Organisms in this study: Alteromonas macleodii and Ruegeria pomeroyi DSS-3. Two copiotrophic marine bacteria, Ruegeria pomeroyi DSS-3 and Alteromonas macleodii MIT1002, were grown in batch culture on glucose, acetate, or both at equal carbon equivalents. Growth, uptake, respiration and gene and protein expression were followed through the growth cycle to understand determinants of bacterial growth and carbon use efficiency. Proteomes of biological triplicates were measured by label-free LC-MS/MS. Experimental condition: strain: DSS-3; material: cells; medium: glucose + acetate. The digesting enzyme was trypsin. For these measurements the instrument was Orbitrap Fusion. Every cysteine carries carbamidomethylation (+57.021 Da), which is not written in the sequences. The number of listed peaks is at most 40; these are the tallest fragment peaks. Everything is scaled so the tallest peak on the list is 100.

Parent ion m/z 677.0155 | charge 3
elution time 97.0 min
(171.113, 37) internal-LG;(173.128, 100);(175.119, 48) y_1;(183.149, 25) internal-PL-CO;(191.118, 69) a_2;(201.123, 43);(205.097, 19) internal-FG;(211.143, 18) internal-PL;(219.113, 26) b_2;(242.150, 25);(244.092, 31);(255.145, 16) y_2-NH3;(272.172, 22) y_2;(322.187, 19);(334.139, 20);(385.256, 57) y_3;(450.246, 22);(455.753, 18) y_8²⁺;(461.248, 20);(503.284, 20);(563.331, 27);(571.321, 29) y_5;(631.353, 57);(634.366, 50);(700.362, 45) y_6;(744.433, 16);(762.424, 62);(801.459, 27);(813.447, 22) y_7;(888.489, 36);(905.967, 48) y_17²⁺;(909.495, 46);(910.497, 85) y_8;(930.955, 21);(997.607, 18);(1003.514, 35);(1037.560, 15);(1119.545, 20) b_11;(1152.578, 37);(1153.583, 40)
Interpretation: AFGTELGRDATPLEADLPR (confidence 99%)
Modified residues: none; Elemental formula: C88H141N25O30; Precursor error: -1.5 ppm; Intensity explained: 43%; Cleavages seen: 8 of 18; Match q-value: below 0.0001; From protein: Aminomethyl transferase family protein (SPO0635, Q5LVR5); Species: Ruegeria pomeroyi